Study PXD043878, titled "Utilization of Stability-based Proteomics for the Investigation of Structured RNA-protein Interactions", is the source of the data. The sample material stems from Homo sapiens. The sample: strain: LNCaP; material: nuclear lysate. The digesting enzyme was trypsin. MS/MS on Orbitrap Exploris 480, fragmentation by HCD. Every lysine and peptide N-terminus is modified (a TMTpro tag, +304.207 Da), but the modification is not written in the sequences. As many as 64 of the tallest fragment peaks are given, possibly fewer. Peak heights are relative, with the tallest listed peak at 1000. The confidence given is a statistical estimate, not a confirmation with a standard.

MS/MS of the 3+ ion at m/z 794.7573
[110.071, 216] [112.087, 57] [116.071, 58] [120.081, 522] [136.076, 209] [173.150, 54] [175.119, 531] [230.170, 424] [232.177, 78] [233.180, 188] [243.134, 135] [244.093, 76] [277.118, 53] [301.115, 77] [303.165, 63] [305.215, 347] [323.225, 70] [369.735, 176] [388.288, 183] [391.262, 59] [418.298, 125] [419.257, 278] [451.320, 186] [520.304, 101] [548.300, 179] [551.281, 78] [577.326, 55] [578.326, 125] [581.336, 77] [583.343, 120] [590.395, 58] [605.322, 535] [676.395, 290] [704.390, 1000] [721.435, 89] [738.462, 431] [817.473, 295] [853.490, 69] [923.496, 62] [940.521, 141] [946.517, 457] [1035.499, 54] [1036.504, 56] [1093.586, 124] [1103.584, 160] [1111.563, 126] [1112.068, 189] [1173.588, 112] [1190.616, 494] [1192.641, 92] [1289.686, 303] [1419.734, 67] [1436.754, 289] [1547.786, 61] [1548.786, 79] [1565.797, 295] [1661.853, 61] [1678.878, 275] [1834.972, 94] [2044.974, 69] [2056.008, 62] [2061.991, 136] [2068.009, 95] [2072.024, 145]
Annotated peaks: 175.119: y1 | 738.462: y3 | 369.735: y3 2+ | 853.490: y4 | 940.521: y5 | 1103.584: y6 | 1190.616: y7 | 1289.686: y8 | 1436.754: y9 | 1565.797: y10 | 1678.878: y11 | 1834.972: y13 | 419.257: b1 | 548.300: b2 | 605.322: b3 | 704.390: b4 | 817.473: b5 | 946.517: b6 | 1093.586: b7 | 590.395: y2-NH3 | 721.435: y3-NH3 | 923.496: y5-NH3 | 1173.588: y7-NH3 | 1419.734: y9-NH3 | 1547.786: y10-H2O | 1661.853: y11-NH3 | 391.262: a1 | 520.304: a2 | 577.326: a3 | 676.395: a4 | 243.134: IE internal | 277.118: EF internal | 112.087: R-NH3 immonium | 120.081: F immonium | 136.076: Y immonium | 305.215: intact tag | 1548.786: y10-H2O 13C
Match: NEGVIEFVSYSDMKR (secure, 99%)
Calculated mass: 2381.2546 Da
Precursor error: -1.9 ppm
Matched intensity: 73%
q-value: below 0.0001
Source protein: Serine/arginine-rich splicing factor 4 (SRSF4, Q08170)
Residues: 141-155
Protein's organism: Homo sapiens
Observed mass: 2381.250 Da
Order taken from the database: M13-K14